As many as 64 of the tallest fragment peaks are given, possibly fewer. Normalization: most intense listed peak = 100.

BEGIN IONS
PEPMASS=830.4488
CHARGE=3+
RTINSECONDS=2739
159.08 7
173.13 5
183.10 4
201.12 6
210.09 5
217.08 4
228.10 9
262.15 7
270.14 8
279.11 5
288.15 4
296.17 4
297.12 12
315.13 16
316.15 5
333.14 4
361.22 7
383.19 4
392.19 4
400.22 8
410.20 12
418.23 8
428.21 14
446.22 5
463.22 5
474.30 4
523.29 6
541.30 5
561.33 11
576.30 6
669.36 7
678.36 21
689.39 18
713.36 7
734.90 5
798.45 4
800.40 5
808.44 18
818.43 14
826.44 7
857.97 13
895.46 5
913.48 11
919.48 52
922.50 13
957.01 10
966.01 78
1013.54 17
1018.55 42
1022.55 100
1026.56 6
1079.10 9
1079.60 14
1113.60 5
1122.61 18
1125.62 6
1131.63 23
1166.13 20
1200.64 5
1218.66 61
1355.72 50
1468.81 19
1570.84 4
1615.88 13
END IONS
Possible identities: {"GTSSILSEVFLHSLVTEQSLVSR": "firm, 99%"}
Modifications: none
Formula: C109H181N29O37
Matched intensity: 86%
Backbone bonds with an ion: 20 of 22
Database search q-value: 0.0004
Peak assignments:
262.15 → y2
361.22 → y3
474.30 → y4
561.33 → y5
689.39 → y6
818.43 → y7
919.48 → y8
1018.55 → y9
1131.63 → y10
1218.66 → y11
1355.72 → y12
678.36 → y12^2
1468.81 → y13
734.90 → y13^2
1615.88 → y14
808.44 → y14^2
857.97 → y15^2
922.50 → y16^2
966.01 → y17^2
1022.55 → y18^2
1079.10 → y19^2
1122.61 → y20^2
1166.13 → y21^2
159.08 → b2
333.14 → b4
446.22 → b5
1570.84 → b15
1200.64 → y11-H2O
669.36 → y12-H2O^2
957.01 → y17-H2O^2
1013.54 → y18-H2O^2
1113.60 → y20-H2O^2
228.10 → b3-H2O
315.13 → b4-H2O
428.21 → b5-H2O
541.30 → b6-H2O
418.23 → a5
173.13 → int(SI-CO)
201.12 → int(SI)
217.08 → int(SE)
270.14 → int(SSI-H2O)
288.15 → int(SSI)
463.22 → int(SEVF)
1079.60 → y19^2 isotope

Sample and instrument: Source species: Arabidopsis thaliana. enzyme=trypsin.